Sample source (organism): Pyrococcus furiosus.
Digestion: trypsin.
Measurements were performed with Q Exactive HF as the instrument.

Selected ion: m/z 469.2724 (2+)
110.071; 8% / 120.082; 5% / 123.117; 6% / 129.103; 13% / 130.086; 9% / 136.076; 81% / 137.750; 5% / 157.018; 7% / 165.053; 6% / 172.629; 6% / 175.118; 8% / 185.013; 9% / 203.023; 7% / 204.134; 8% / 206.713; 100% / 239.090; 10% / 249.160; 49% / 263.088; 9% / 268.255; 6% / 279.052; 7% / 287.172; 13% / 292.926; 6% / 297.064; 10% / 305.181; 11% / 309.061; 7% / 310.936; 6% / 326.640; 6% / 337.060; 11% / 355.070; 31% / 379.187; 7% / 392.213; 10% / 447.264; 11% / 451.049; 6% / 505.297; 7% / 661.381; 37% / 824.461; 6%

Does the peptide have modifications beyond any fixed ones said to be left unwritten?
Nope.

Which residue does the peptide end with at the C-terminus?
Lysine, written K.

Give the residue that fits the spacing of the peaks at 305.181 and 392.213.
The interval measures 87.032 and matches serine (S), residue mass 87.032.

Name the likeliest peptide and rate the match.
LYGVLSTGK
Conf.: confident, 99%

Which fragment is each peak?
204.134: y2
305.181: y3
392.213: y4
505.297: y5
661.381: y7
129.103: y1-H2O
130.086: y1-NH3
287.172: y3-H2O
249.160: a2
136.076: Y immonium

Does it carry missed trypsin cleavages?
Missed cleavages: none.